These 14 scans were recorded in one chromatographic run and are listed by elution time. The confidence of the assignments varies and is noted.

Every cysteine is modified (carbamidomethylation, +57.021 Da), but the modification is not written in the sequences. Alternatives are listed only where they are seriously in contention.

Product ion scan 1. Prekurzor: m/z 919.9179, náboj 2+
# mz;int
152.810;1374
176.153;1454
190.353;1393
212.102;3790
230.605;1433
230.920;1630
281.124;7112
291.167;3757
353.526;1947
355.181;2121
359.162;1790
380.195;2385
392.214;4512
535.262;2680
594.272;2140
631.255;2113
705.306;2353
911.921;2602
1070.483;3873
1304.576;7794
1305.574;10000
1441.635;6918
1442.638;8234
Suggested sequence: NPSVHSFGYQQSDTSGK [90%]
Precursor error: -1.0 ppm
Share of listed intensity explained: 79%
Bond coverage: 7 of 16
Interpreted peaks: 212.102 -> b2 | 281.124 -> b3-H2O | 291.167 -> y3 | 380.195 -> b4-H2O | 392.214 -> y4 | 535.262 -> b5 | 594.272 -> y6 | 705.306 -> y7-NH3 | 1070.483 -> y10 | 1304.576 -> y12 | 1305.574 -> y12 M+1 | 1441.635 -> y13 | 1442.638 -> y13 M+1

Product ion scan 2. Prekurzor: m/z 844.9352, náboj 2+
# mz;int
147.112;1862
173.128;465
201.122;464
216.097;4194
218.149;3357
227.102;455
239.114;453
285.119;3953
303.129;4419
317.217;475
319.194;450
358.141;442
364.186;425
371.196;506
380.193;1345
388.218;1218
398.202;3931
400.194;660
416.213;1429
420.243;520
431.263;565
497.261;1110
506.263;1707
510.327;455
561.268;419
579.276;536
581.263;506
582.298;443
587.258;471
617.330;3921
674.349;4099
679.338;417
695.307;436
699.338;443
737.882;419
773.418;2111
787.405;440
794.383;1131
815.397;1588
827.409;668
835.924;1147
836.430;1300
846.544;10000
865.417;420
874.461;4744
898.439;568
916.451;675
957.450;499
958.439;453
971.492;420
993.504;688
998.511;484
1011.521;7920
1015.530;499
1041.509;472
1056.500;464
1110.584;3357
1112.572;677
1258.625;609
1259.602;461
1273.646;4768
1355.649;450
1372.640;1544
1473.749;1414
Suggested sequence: TNSIYVHTVGGENVAK [99%]
Precursor error: +1.7 ppm
Share of listed intensity explained: 74%
Bond coverage: 13 of 15
Interpreted peaks: 147.112 -> y1 | 201.122 -> y2-NH3 | 216.097 -> b2 | 218.149 -> y2 | 239.114 -> HT internal | 285.119 -> b3-H2O | 303.129 -> b3 | 317.217 -> y3 | 364.186 -> SIY internal | 388.218 -> a4 | 398.202 -> b4-H2O | 400.194 -> YVH internal | 416.213 -> b4 | 431.263 -> y4 | 497.261 -> y10-H2O++ | 506.263 -> y10++ | 561.268 -> b5-H2O | 579.276 -> b5 | 617.330 -> y6 | 674.349 -> y7 | 773.418 -> y8 | 787.405 -> a7 | 815.397 -> b7 | 835.924 -> precursor-H2O++ | 836.430 -> precursor-NH3++ | 874.461 -> y9 | 898.439 -> b8-H2O | 916.451 -> b8 | 993.504 -> y10-H2O | 1011.521 -> y10 | 1015.530 -> b9 | 1110.584 -> y11 | 1273.646 -> y12 | 1372.640 -> b13 | 1473.749 -> y14

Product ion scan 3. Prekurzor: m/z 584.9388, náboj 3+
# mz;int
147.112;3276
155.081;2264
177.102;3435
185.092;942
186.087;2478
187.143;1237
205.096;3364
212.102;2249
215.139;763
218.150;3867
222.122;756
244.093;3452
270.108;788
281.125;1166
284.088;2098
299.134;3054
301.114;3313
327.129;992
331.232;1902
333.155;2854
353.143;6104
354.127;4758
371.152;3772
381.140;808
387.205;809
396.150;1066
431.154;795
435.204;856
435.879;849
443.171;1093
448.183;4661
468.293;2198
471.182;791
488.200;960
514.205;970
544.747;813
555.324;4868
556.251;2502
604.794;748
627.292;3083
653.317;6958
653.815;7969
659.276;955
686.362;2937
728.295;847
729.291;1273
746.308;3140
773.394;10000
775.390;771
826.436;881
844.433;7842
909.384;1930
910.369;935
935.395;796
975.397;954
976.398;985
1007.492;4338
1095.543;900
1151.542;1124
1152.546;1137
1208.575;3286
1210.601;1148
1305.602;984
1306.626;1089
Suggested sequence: FGQDPGGSYASMSHIAK [99%]
Precursor error: +0.5 ppm
Share of listed intensity explained: 72%
Bond coverage: 15 of 16
Interpreted peaks: 147.112 -> y1 | 155.081 -> PG internal | 177.102 -> a2 | 186.087 -> GQ internal | 205.096 -> b2 | 212.102 -> PGG internal | 218.150 -> y2 | 244.093 -> QD internal | 270.108 -> DPG internal | 299.134 -> PGGS internal | 301.114 -> GQD internal | 327.129 -> DPGG internal | 331.232 -> y3 | 333.155 -> b3 | 387.205 -> y7++ | 431.154 -> b4-NH3 | 443.171 -> SMSH internal | 448.183 -> b4 | 468.293 -> y4 | 555.324 -> y5 | 604.794 -> y12++ | 653.317 -> y13++ | 653.815 -> y13++ M+1 | 659.276 -> b7 | 686.362 -> y6 | 728.295 -> b8-H2O | 729.291 -> b8-NH3 | 746.308 -> b8 | 773.394 -> y7 | 826.436 -> y8-H2O | 844.433 -> y8 | 909.384 -> b9 | 1007.492 -> y9 | 1151.542 -> y11 | 1152.546 -> y11 M+1 | 1208.575 -> y12 | 1305.602 -> y13

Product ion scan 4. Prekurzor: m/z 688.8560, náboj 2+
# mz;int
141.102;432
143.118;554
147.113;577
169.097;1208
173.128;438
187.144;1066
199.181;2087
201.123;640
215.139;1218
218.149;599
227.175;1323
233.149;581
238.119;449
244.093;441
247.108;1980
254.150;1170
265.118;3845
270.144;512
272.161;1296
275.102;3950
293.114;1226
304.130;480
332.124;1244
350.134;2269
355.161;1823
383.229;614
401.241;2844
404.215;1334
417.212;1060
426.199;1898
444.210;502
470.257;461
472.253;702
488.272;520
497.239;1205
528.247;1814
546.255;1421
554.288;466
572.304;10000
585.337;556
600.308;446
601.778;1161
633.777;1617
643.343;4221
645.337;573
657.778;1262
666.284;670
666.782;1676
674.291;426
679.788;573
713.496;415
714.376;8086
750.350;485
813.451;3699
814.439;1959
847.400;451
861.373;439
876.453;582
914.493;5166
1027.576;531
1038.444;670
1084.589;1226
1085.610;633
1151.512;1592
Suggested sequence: EYGLTVAAPAGEAK [99%]
Precursor error: -0.7 ppm
Share of listed intensity explained: 64%
Bond coverage: 10 of 13
Interpreted peaks: 141.102 -> AP-CO internal | 147.113 -> y1 | 169.097 -> AP internal | 187.144 -> LT-CO internal | 201.123 -> y2-NH3 | 215.139 -> LT internal | 218.149 -> y2 | 254.150 -> GLT-H2O internal | 265.118 -> a2 | 272.161 -> GLT internal | 275.102 -> b2-H2O | 293.114 -> b2 | 332.124 -> b3-H2O | 350.134 -> b3 | 355.161 -> PAGE internal | 404.215 -> y4 | 426.199 -> PAGEA internal | 546.255 -> b5-H2O | 554.288 -> y6-H2O | 572.304 -> y6 | 643.343 -> y7 | 714.376 -> y8 | 813.451 -> y9 | 914.493 -> y10 | 1027.576 -> y11 | 1084.589 -> y12

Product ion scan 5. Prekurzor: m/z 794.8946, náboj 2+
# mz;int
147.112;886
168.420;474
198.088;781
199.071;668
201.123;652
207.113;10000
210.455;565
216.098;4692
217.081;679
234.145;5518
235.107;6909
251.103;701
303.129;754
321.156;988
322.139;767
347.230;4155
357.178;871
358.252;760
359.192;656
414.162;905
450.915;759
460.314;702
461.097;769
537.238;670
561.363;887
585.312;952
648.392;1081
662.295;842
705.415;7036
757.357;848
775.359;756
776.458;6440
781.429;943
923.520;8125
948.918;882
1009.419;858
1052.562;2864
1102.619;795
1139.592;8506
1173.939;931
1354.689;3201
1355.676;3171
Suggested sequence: AYSQSEFAGSTILSK [99%]
Precursor error: -2.1 ppm
Share of listed intensity explained: 82%
Bond coverage: 13 of 14
Interpreted peaks: 147.112 -> y1 | 198.088 -> SQ-H2O internal | 199.071 -> SE-H2O internal | 201.123 -> LS internal | 207.113 -> a2 | 216.098 -> SQ internal | 217.081 -> SE internal | 234.145 -> y2 | 235.107 -> b2 | 251.103 -> YS internal | 303.129 -> SQS internal | 322.139 -> b3 | 347.230 -> y3 | 359.192 -> GSTI internal | 460.314 -> y4 | 537.238 -> b5 | 561.363 -> y5 | 648.392 -> y6 | 705.415 -> y7 | 776.458 -> y8 | 923.520 -> y9 | 1052.562 -> y10 | 1139.592 -> y11 | 1354.689 -> y13

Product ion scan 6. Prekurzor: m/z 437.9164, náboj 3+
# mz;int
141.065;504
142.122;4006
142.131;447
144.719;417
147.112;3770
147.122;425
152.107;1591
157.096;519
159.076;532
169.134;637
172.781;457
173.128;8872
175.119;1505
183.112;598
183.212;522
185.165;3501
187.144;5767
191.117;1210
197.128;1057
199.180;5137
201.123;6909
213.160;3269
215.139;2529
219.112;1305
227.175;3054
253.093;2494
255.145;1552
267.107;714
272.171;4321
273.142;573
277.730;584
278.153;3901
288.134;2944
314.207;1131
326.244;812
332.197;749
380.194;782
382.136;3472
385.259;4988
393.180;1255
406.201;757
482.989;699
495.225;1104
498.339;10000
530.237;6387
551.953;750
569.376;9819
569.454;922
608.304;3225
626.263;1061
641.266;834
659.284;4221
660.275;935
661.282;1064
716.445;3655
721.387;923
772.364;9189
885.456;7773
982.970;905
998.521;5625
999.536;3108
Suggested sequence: LTVLLIEHDMK [99%]
Precursor error: +0.4 ppm
Share of listed intensity explained: 36%
Bond coverage: 9 of 10
Interpreted peaks: 147.112 -> y1 | 187.144 -> a2 | 197.128 -> b2-H2O | 215.139 -> b2 | 278.153 -> y2 | 314.207 -> b3 | 326.244 -> VLL internal | 380.194 -> IEH internal | 382.136 -> EHD internal | 393.180 -> y3 | 530.237 -> y4 | 641.266 -> y5-H2O | 659.284 -> y5 | 772.364 -> y6 | 885.456 -> y7 | 998.521 -> y8

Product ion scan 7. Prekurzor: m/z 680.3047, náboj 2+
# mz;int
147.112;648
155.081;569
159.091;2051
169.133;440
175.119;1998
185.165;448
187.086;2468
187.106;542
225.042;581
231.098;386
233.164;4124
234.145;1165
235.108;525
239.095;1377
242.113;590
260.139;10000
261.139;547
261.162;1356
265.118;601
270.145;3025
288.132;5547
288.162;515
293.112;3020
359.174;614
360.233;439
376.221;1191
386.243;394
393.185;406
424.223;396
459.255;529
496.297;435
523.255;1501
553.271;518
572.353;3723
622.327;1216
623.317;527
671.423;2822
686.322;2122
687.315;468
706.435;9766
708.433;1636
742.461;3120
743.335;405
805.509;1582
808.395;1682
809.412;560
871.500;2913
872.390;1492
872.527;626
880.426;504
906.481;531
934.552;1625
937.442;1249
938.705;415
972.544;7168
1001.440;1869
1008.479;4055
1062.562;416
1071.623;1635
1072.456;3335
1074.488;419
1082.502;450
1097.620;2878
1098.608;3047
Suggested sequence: TWAEWYM[Oxidation]AASK [99%]
Precursor error: -1.2 ppm
Share of listed intensity explained: 34%
Bond coverage: 8 of 10
Interpreted peaks: 147.112 -> y1 | 159.091 -> Imm-W | 234.145 -> y2 | 260.139 -> a2 | 288.132 -> b2 | 359.174 -> b3 | 376.221 -> y4 | 459.255 -> y5-CH4SO | 523.255 -> y5 | 686.322 -> y6 | 808.395 -> y7-CH4SO | 872.390 -> y7 | 937.442 -> y8-CH4SO | 1001.440 -> y8 | 1008.479 -> y9-CH4SO | 1072.456 -> y9
Likely co-fragmented peptide: FIYEVPLALHR [z=2] - 175.119 -> y1 | 261.162 -> b2 | 424.223 -> b3 | 496.297 -> y4 | 706.435 -> y6 | 805.509 -> y7 | 934.552 -> y8

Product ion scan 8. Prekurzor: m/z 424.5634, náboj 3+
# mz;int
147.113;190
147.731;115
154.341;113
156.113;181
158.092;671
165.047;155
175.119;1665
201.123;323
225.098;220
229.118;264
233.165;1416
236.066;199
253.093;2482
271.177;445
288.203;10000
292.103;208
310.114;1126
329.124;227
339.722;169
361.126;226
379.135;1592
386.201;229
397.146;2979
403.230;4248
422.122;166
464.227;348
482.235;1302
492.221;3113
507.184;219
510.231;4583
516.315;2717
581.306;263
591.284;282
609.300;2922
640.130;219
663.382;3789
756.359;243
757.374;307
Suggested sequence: DHGSLVFIDLR [99%]
Precursor error: +1.1 ppm
Share of listed intensity explained: 91%
Bond coverage: 9 of 10
Interpreted peaks: 158.092 -> y1-NH3 | 175.119 -> y1 | 201.123 -> SL internal | 225.098 -> a2 | 229.118 -> ID internal | 253.093 -> b2 | 271.177 -> y2-NH3 | 288.203 -> y2 | 292.103 -> b3-H2O | 310.114 -> b3 | 379.135 -> b4-H2O | 386.201 -> y3-NH3 | 397.146 -> b4 | 403.230 -> y3 | 482.235 -> a5 | 492.221 -> b5-H2O | 510.231 -> b5 | 516.315 -> y4 | 581.306 -> a6 | 591.284 -> b6-H2O | 609.300 -> b6 | 663.382 -> y5

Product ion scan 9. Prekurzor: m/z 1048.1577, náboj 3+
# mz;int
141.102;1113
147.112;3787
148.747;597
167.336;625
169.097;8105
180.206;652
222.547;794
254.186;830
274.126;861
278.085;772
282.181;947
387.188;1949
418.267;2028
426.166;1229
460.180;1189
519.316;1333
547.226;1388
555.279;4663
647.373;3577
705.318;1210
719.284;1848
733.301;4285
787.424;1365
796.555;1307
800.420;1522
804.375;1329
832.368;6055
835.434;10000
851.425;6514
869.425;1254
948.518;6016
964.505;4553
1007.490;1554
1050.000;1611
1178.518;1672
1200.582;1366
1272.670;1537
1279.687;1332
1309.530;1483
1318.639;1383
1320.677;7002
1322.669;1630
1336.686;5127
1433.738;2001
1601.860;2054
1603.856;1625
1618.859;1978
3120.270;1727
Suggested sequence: LCSGEWVGSMAM[Oxidation]SEPAIGTDVLGMQTTAVK [65%]; LCSGEWVGSM[Oxidation]AMSEPAIGTDVLGMQTTAVK [20%]
The peaks do not settle the modification site.
Interpreted peaks, assuming the first: 141.102 -> PA-CO internal | 147.112 -> y1 | 169.097 -> PA internal | 274.126 -> b2 | 282.181 -> PAI internal | 387.188 -> IGTD internal | 418.267 -> y4 | 519.316 -> y5 | 547.226 -> b5 | 555.279 -> PAIGTD internal | 647.373 -> y6 | 733.301 -> b6 | 804.375 -> a7 | 832.368 -> b7 | 835.434 -> y8 | 948.518 -> y9 | 1178.518 -> b11 | 1320.677 -> y13 | 1601.860 -> y16

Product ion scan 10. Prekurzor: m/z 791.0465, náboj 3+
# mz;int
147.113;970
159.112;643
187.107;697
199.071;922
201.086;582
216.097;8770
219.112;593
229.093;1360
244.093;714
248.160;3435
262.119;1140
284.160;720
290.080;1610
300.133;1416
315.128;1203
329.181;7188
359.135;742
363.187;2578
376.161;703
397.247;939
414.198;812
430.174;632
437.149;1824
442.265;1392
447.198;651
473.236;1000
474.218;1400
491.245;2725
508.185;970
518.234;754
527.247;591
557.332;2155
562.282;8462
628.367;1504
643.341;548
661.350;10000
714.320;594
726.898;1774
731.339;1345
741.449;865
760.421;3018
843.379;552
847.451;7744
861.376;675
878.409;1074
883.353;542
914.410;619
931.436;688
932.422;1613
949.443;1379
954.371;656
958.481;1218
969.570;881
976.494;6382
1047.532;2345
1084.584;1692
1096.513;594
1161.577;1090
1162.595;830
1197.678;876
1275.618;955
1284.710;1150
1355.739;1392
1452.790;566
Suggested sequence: TNLLCEFAFNNAESVVAQDTK [99%]
Precursor error: +0.6 ppm
Share of listed intensity explained: 81%
Bond coverage: 18 of 20
Interpreted peaks: 147.113 -> y1 | 159.112 -> SV-CO internal | 187.107 -> SV internal | 199.071 -> b2-NH3 | 201.086 -> AE internal | 216.097 -> b2 | 219.112 -> FA internal | 229.093 -> NN internal | 244.093 -> QD internal | 248.160 -> y2 | 262.119 -> FN internal | 290.080 -> CE internal | 315.128 -> NAE internal | 329.181 -> b3 | 363.187 -> y3 | 376.161 -> FNN internal | 414.198 -> VAQD internal | 437.149 -> CEF internal | 442.265 -> b4 | 447.198 -> AFNN internal | 473.236 -> y4-H2O | 474.218 -> y4-NH3 | 491.245 -> y4 | 508.185 -> CEFA internal | 562.282 -> y5 | 643.341 -> y6-H2O | 661.350 -> y6 | 731.339 -> b6 | 760.421 -> y7 | 847.451 -> y8 | 861.376 -> b7-NH3 | 878.409 -> b7 | 931.436 -> b8-H2O | 932.422 -> b8-NH3 | 949.443 -> b8 | 958.481 -> y9-H2O | 976.494 -> y9 | 1047.532 -> y10 | 1096.513 -> b9 | 1161.577 -> y11 | 1275.618 -> y12

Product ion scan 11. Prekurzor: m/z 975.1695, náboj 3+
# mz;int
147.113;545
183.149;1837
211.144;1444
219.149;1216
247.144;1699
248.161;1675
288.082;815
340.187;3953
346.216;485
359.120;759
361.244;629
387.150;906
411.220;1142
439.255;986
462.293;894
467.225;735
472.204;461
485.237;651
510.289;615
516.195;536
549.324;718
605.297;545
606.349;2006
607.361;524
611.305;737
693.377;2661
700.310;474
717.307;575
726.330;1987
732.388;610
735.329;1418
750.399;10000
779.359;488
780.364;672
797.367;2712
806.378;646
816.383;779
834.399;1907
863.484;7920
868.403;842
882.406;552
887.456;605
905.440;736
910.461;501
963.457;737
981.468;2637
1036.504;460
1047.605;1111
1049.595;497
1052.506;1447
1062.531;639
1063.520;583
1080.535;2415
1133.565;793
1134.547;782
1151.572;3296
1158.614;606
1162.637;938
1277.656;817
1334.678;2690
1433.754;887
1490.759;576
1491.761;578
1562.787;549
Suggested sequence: VFVGSDTQFVAPIEVGDDAIIGSGSTITK [99%]
Precursor error: +0.1 ppm
Share of listed intensity explained: 77%
Bond coverage: 22 of 28
Interpreted peaks: 147.113 -> y1 | 183.149 -> PI-CO internal | 211.144 -> PI internal | 219.149 -> a2 | 247.144 -> b2 | 248.161 -> y2 | 288.082 -> GDD internal | 340.187 -> PIE internal | 346.216 -> b3 | 359.120 -> GDDA internal | 361.244 -> y3 | 387.150 -> VGDD internal | 439.255 -> PIEV internal | 462.293 -> y4 | 549.324 -> y5 | 605.297 -> b6 | 606.349 -> y6 | 611.305 -> PIEVGD internal | 693.377 -> y7 | 732.388 -> y8-H2O | 750.399 -> y8 | 816.383 -> b8-H2O | 834.399 -> b8 | 863.484 -> y9 | 963.457 -> b9-H2O | 981.468 -> b9 | 1047.605 -> y11 | 1062.531 -> b10-H2O | 1063.520 -> b10-NH3 | 1080.535 -> b10 | 1133.565 -> b11-H2O | 1134.547 -> b11-NH3 | 1151.572 -> b11 | 1162.637 -> y12 | 1277.656 -> y13 | 1334.678 -> y14 | 1433.754 -> y15 | 1490.759 -> b14 | 1491.761 -> b14 M+1 | 1562.787 -> y16

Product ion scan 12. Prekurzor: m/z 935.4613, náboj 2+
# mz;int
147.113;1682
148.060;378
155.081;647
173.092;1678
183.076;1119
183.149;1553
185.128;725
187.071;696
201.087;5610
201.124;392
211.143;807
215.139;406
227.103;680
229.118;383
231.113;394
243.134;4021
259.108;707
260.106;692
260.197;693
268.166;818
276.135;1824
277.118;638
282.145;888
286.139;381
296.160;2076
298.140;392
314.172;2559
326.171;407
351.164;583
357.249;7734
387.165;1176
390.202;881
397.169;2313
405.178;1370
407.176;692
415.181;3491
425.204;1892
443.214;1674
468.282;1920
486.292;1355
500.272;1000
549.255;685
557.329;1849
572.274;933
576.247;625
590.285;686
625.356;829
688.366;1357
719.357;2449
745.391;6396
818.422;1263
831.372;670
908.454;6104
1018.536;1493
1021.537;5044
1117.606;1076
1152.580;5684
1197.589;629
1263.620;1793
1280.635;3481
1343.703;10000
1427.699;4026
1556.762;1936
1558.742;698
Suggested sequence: EALEFQMLYGMAEPIK [99%]
Precursor error: +1.5 ppm
Share of listed intensity explained: 71%
Bond coverage: 14 of 15
Interpreted peaks: 147.113 -> y1 | 173.092 -> a2 | 183.076 -> b2-H2O | 183.149 -> PI-CO internal | 185.128 -> AL internal | 201.087 -> b2 | 211.143 -> PI internal | 215.139 -> LE-CO internal | 227.103 -> EP internal | 243.134 -> LE internal | 259.108 -> EF-H2O internal | 260.106 -> QM internal | 260.197 -> y2 | 276.135 -> FQ internal | 277.118 -> EF internal | 296.160 -> b3-H2O | 298.140 -> AEP internal | 314.172 -> b3 | 357.249 -> y3 | 387.165 -> EFQ-H2O internal | 390.202 -> LEF internal | 405.178 -> EFQ internal | 407.176 -> FQM internal | 425.204 -> b4-H2O | 443.214 -> b4 | 468.282 -> y4-H2O | 486.292 -> y4 | 557.329 -> y5 | 572.274 -> b5-H2O | 590.285 -> b5 | 688.366 -> y6 | 745.391 -> y7 | 831.372 -> b7-H2O | 908.454 -> y8 | 1021.537 -> y9 | 1152.580 -> y10 | 1263.620 -> y11-NH3 | 1280.635 -> y11 | 1427.699 -> y12

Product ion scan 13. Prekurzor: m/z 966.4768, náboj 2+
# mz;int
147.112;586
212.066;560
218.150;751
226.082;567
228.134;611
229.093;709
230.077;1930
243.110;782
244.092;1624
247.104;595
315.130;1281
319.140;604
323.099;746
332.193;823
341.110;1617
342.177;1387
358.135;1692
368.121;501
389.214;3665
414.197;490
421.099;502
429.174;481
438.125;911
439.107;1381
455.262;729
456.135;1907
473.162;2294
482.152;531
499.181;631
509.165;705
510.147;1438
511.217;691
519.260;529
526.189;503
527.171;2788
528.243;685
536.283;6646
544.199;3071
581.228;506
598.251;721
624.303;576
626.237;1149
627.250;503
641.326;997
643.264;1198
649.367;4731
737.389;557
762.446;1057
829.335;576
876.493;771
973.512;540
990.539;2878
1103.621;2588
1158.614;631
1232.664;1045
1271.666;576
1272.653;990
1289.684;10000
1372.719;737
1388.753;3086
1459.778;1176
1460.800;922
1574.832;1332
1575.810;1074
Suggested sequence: DNQDAVGEINNIIFGNAK [99%]
Precursor error: +0.3 ppm
Share of listed intensity explained: 79%
Bond coverage: 16 of 17
Interpreted peaks: 147.112 -> y1 | 212.066 -> b2-H2O | 218.150 -> y2 | 228.134 -> IN internal | 229.093 -> NN internal | 230.077 -> b2 | 243.110 -> NQ internal | 244.092 -> QD internal | 315.130 -> QDA internal | 319.140 -> FGN internal | 332.193 -> y3 | 341.110 -> b3-NH3 | 342.177 -> INN internal | 358.135 -> b3 | 389.214 -> y4 | 414.197 -> QDAV internal | 429.174 -> NQDA internal | 455.262 -> INNI internal | 456.135 -> b4-NH3 | 473.162 -> b4 | 519.260 -> y5-NH3 | 526.189 -> b5-H2O | 527.171 -> b5-NH3 | 536.283 -> y5 | 544.199 -> b5 | 626.237 -> b6-NH3 | 643.264 -> b6 | 649.367 -> y6 | 762.446 -> y7 | 829.335 -> b8 | 876.493 -> y8 | 973.512 -> y9-NH3 | 990.539 -> y9 | 1103.621 -> y10 | 1232.664 -> y11 | 1271.666 -> y12-H2O | 1272.653 -> y12-NH3 | 1289.684 -> y12 | 1388.753 -> y13 | 1459.778 -> y14

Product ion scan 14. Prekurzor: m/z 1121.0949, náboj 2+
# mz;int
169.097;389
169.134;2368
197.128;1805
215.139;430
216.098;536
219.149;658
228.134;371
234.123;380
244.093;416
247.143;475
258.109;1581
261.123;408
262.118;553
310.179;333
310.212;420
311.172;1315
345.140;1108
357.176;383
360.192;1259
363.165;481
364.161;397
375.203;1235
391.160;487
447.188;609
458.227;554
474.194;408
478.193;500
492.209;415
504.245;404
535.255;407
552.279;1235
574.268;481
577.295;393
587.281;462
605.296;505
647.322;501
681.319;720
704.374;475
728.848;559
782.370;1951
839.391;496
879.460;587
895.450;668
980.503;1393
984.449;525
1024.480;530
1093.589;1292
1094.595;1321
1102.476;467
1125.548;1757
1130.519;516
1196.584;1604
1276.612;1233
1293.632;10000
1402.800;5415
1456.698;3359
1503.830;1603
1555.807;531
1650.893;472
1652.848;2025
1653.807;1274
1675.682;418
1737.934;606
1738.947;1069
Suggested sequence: FVQESFTPLVITENFTQLK [99%]
Precursor error: +1.1 ppm
Share of listed intensity explained: 31%
Bond coverage: 9 of 18
Interpreted peaks: 219.149 -> a2 | 247.143 -> b2 | 310.212 -> PLV internal | 345.140 -> QES internal | 357.176 -> VQE internal | 363.165 -> NFT internal | 375.203 -> b3 | 391.160 -> ENF internal | 458.227 -> ITEN internal | 492.209 -> QESF internal | 504.245 -> b4 | 839.391 -> b7 | 879.460 -> y7 | 980.503 -> y8 | 1093.589 -> y9 | 1094.595 -> y9 M+1 | 1402.800 -> y12 | 1503.830 -> y13 | 1650.893 -> y14 | 1737.934 -> y15 | 1738.947 -> y15 M+1

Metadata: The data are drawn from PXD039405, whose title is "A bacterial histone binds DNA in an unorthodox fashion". Conditions of this sample: organism: Bdellovibrio bacteriovorus; material: cells; extract: whole cell extract; method: Q Exactive, HCD, 120 min gradient. Digestion: trypsin. Precursor fragmentation: HCD.